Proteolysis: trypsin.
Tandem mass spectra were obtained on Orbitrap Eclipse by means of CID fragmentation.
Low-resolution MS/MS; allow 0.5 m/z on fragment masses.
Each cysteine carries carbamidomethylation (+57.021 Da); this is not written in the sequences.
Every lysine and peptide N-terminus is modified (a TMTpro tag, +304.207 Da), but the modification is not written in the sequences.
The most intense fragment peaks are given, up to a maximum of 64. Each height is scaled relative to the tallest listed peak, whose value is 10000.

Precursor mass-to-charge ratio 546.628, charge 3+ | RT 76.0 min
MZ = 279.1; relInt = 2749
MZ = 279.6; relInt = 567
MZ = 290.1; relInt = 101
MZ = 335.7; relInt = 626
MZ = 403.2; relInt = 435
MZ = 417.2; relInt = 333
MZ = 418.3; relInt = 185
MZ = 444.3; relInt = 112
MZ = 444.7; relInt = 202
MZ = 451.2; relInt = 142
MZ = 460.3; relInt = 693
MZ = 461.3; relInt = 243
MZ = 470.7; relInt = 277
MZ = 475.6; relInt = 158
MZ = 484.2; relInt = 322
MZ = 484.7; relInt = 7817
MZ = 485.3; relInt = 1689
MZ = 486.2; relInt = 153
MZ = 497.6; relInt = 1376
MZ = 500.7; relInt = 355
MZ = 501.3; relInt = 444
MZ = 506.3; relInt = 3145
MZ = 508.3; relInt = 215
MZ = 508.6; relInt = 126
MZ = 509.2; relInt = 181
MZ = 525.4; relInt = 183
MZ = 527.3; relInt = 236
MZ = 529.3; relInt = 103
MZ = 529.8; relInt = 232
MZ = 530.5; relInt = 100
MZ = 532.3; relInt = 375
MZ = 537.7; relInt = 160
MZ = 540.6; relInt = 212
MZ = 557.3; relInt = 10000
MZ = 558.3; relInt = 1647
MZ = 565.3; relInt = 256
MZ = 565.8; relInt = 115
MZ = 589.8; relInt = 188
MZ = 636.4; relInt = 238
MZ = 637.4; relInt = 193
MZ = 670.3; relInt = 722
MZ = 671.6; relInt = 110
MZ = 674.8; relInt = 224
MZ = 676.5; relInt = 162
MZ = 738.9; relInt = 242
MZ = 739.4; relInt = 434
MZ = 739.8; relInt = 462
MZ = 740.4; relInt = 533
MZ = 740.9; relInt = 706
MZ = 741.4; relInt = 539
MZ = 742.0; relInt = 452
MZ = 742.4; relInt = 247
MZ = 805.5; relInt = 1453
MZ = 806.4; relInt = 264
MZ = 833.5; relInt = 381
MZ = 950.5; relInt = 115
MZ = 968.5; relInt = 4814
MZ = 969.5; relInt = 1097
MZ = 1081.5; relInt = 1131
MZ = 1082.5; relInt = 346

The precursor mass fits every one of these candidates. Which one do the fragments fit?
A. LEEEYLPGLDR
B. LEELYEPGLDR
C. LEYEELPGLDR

Final answer: A, LEEEYLPGLDR.

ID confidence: almost certain, 99%
Fragment annotation:
557.3: y5
484.7: b5^2+
968.5: b5
279.1: y5^2+
558.3: y5 13C
805.5: b4
1081.5: b6
969.5: b5 13C
670.3: y6
460.3: y4
335.7: y6^2+
403.2: y3
833.5: y7
532.3: b6-H2O^2+
1082.5: b6 13C
417.2: y7^2+
806.4: b4 13C
461.3: y4 13C
674.8: b9^2+